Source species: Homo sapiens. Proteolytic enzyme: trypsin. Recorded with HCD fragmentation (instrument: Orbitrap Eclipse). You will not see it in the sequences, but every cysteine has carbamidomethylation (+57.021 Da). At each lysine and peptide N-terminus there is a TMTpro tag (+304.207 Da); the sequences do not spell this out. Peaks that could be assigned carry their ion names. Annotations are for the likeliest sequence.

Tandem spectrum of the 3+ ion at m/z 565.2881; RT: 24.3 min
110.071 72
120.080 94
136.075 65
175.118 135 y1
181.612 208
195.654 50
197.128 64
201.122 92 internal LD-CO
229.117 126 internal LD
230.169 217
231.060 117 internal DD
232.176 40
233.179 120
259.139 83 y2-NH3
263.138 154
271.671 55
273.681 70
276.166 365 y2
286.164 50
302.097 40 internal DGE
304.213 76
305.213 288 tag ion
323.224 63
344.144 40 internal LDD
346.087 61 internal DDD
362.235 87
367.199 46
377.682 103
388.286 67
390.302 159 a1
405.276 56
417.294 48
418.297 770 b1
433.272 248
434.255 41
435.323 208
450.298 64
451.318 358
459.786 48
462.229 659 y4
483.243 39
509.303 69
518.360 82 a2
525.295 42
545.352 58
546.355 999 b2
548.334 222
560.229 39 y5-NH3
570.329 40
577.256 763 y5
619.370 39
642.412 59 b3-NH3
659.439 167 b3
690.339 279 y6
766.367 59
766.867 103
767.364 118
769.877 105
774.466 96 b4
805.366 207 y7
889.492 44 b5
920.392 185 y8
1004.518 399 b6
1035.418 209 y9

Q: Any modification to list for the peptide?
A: No modifications to list.

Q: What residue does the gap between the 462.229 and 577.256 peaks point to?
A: gap=115.027; residue=aspartate (D); residue mass=115.027

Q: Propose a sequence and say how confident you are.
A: LQLDDDIDGETR
ID confidence: near certain, 99%